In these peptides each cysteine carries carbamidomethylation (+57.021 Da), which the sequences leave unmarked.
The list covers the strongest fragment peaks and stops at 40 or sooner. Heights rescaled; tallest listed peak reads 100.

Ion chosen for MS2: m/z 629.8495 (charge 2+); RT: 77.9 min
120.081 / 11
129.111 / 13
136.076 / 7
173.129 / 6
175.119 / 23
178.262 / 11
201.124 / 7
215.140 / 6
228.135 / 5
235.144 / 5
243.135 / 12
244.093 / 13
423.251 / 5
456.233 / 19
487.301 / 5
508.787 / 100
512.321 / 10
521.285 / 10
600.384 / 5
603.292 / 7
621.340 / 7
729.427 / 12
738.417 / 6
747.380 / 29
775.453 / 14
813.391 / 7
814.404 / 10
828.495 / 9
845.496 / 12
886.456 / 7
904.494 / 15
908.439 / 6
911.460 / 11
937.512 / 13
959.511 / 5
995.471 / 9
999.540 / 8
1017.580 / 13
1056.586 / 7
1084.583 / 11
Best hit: IEIRPEAGAFR
Match confidence: 0.99
Mods: none | Intensity explained: 53% | Bonds covered: 5 of 10 | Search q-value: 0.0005 | Protein match: Hypothetical conserved protein (RHE_CH01396, Q2KAD7) | Location: 56-66 | Species: Rhizobium etli | Neutral mass: 1257.684 Da
Identified fragments: 175.119 y1, 521.285 y5, 747.380 y7, 508.787 y9++, 243.135 b2, 512.321 b4, 738.417 b6, 937.512 b9, 1084.583 b10, 886.456 y8-NH3, 999.540 y9-NH3, 215.140 a2, 1056.586 a10, 621.340 precursor-NH3++, 120.081 imm(F)

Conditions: The origin of the sample is Rhizobium etli CFN 42. Sample conditions: strain: CFN42; material: free-living cells; setting: free-living culture; time: 6 h growth; medium: minimal medium with ammonium chloride and succinate. The digestion used trypsin. Instrument: LTQ (fragmentation by HCD).